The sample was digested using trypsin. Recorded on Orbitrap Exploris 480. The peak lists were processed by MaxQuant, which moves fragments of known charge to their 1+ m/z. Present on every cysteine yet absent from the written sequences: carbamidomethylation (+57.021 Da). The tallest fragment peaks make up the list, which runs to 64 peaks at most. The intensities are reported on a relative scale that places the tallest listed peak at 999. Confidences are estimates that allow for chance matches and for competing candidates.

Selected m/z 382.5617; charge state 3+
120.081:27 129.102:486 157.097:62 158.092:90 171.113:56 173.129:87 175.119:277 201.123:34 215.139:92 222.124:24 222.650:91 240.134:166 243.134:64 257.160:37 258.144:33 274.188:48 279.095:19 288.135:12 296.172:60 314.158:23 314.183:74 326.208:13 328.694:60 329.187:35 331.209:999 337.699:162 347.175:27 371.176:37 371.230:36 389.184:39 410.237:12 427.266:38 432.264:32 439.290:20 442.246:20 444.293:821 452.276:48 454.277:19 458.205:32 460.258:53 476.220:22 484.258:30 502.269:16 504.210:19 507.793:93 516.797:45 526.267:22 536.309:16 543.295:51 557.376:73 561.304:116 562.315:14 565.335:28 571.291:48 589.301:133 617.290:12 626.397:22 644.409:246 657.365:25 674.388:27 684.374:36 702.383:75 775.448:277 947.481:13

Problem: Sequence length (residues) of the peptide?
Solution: Peptide length = 10 residues.

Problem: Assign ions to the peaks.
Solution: 129.102 int GV-CO, 157.097 int GV, 158.092 y1-NH3, 171.113 int LG, 173.129 int SI-CO, 175.119 y1, 201.123 int SI, 215.139 a2, 222.650 y4^2, 240.134 int EK-H2O, 243.134 b2, 257.160 y2-NH3, 258.144 int EK, 274.188 y2, 314.183 y3-NH3, 331.209 y3, 347.175 int KMS, 371.176 int EKM-H2O, 371.230 b3, 389.184 int EKM, 427.266 y4-NH3, 444.293 y4, 452.276 y8^2, 460.258 int KMSI, 476.220 int EKMS, 484.258 b4-H2O, 502.269 b4, 507.793 y9-H2O^2, 516.797 y9^2, 557.376 y5, 561.304 a5, 571.291 b5-H2O, 589.301 b5, 626.397 y6-H2O, 644.409 y6, 674.388 a6, 684.374 b6-H2O, 702.383 b6, 775.448 y7

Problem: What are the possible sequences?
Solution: IEKMSILGVR (prob. 0.99)

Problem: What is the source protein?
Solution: DNA repair protein RAD50 (RAD50, Q92878), residues 4 to 13.